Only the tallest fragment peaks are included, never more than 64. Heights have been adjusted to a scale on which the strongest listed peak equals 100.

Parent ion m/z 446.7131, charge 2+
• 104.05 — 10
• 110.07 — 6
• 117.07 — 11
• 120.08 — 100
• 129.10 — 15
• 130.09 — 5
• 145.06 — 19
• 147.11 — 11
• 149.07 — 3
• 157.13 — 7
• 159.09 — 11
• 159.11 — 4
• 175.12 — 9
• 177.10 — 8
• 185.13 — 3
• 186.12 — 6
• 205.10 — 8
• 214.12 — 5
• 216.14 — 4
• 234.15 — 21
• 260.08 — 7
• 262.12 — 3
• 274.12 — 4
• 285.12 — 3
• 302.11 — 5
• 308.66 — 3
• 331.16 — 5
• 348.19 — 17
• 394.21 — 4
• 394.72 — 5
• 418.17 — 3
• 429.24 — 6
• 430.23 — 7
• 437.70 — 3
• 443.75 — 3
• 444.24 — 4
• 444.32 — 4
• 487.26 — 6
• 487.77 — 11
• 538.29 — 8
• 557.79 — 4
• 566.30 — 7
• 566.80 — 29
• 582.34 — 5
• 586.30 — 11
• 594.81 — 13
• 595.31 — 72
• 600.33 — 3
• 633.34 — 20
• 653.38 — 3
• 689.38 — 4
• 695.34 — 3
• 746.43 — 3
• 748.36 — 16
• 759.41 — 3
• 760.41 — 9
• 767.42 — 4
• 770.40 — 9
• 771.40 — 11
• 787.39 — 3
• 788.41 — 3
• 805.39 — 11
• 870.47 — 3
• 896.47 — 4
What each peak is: 147.11 = y1; 234.15 = y2; 348.19 = y3; 633.34 = y5; 748.36 = y6; 805.39 = y7; 145.06 = b2; 129.10 = y1-H2O; 130.09 = y1-NH3; 216.14 = y2-H2O; 331.16 = y3-NH3; 429.24 = y4-H2O; 430.23 = y4-NH3; 308.66 = y5-NH3²⁺; 117.07 = a2; 159.09 = imm(W)
Putative peptide: SGDWVNSK [99%]
PTMs: none | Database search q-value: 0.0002 | Protein: 2-hydroxyacid dehydrogenase, D-isomer specific (MMP0870, Q6LYW5) | Residues: 126-133 | Observed mass: 891.412 Da | Order taken from the database: W4-V5

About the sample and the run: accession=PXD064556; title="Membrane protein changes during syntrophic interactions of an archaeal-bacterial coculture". Species listed for the study: Nitratidesulfovibrio vulgaris str. Hildenborough and Methanococcus maripaludis S2. The sample: treatment: monoculture; material: whole cells; medium: CCMA medium, anaerobic, 37 °C; time: stationary phase. Cleavage enzyme: trypsin. The fragmentation method was HCD, and the measurements were made on Orbitrap Exploris 480.